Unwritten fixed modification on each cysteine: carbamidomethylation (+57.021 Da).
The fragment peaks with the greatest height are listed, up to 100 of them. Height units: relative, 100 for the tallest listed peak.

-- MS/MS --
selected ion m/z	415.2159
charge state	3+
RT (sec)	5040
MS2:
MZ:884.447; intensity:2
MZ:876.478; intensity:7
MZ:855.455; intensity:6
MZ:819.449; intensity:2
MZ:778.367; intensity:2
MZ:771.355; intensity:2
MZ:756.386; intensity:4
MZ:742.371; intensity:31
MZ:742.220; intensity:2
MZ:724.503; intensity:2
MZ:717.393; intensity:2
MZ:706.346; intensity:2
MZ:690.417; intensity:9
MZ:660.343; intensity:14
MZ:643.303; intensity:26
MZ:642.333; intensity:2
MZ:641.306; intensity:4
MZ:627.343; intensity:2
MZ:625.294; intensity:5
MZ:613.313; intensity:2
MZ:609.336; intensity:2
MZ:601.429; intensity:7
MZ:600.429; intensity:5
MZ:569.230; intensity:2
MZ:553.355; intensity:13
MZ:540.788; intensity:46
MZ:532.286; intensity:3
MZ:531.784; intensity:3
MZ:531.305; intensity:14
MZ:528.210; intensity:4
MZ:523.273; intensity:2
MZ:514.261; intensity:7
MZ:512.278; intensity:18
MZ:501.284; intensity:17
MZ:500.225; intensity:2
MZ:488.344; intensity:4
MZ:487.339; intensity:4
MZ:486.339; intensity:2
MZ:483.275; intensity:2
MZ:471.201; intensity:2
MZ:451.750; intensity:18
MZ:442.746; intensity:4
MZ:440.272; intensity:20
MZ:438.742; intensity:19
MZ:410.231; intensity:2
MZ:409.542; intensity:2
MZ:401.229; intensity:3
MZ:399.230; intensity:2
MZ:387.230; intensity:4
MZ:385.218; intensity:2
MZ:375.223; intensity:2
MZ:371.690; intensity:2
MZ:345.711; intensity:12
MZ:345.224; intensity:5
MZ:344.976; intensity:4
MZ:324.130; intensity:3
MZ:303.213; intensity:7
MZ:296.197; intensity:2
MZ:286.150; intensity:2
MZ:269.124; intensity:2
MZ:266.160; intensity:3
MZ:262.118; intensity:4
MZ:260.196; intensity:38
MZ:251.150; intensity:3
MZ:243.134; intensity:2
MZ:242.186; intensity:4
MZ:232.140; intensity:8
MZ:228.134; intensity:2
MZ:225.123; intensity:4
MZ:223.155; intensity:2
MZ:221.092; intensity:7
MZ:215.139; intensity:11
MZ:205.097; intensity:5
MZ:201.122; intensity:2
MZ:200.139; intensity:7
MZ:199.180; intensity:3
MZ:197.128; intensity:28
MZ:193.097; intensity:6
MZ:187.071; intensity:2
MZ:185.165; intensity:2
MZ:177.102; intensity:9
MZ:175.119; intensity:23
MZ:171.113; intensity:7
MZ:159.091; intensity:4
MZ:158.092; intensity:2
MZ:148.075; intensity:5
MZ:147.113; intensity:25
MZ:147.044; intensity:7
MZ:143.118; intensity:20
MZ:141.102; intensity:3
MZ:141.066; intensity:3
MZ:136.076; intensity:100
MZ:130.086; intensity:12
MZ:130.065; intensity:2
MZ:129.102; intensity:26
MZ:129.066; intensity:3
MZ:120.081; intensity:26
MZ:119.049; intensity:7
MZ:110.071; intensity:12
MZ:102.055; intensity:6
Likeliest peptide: YGFGEHIHKR
ID confidence: 99%
Formula: C57H82N18O14 | Monoisotopic mass: 1242.6258 Da | Precursor error: +0.1 ppm | Matched intensity: 42% | Backbone bonds with an ion: 9 of 9 | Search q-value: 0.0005 | Protein: Sucrase-isomaltase, intestinal (Sis, F8VQM5) | Protein positions: 229-238 | Organism: Mus musculus | Specificity: one end was not made by the enzyme | Order not shown by the fragments: none
Annotated peaks: 175.12: y1 +R, 303.21: y2 +K, 440.27: y3 +H, 553.36: y4 +I, 690.42: y5 +H, 345.71: y5++, 819.45: y6 +E, 410.23: y6++, 876.48: y7 +G, 438.74: y7++, 512.28: y8++ +F, 540.79: y9++ +G, 221.09: b2 +YG, 158.09: y1-NH3, 401.23: y6-H2O++, 531.78: y9-H2O++, 193.10: a2, 409.54: prec-NH3+++, 262.12: internal GFG, 324.13: internal GEH, 471.20: internal FGEH, 102.06: imm. E, 110.07: imm. H, 120.08: imm. F, 136.08: imm. Y, 532.29: y9-H2O++ M+1

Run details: This one is from Mus musculus. Sample details: genotype: wild type; material: intestine; extract: integral membrane fraction (carbonate-extracted); time: adult. The digestion used trypsin.